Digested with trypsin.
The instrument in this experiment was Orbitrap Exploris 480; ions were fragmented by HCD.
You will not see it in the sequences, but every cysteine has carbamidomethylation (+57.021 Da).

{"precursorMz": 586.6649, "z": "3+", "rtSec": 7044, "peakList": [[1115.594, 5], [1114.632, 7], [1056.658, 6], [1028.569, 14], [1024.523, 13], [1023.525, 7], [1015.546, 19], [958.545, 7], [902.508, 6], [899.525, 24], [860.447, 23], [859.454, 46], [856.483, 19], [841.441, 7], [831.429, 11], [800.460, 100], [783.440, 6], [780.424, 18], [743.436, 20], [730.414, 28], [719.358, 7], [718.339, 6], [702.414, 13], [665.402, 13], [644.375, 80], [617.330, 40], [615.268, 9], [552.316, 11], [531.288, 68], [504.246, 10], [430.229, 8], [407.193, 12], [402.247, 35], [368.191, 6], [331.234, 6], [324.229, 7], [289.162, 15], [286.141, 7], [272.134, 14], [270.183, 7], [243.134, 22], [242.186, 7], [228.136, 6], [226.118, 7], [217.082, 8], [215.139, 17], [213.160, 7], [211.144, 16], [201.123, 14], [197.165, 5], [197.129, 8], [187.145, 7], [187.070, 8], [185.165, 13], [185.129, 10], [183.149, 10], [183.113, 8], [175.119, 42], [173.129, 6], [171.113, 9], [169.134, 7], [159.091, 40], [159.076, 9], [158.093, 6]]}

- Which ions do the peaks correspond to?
  175.12 [y1] | 289.16 [y2] | 402.25 [y3] | 531.29 [y4] | 644.38 [y5] | 743.44 [y6] | 800.46 [y7] | 899.53 [y8] | 1028.57 [y9] | 407.19 [b3] | 504.25 [b4] | 617.33 [b5] | 730.41 [b6] | 859.45 [b7] | 430.23 [b7 2+] | 1015.55 [b9] | 158.09 [y1-NH3] | 272.13 [y2-NH3] | 783.44 [y7-NH3] | 226.12 [b2-H2O] | 841.44 [b7-H2O] | 702.41 [a6] | 183.15 [PL-CO internal] | 185.17 [VL-CO internal] | 211.14 [PL internal] | 213.16 [VL internal] | 215.14 [IE-CO internal] | 228.14 [LN internal] | 243.13 [IE internal] | 270.18 [GVL internal] | 286.14 [EVG internal] | 324.23 [PLI internal]

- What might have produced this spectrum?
  KDYPLIEVGVLELNR
Estimated confidence: 0.99

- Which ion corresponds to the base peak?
  Peak at m/z 800.460, assigned y7: the last 7 residues (GVLELNR), charge 1+.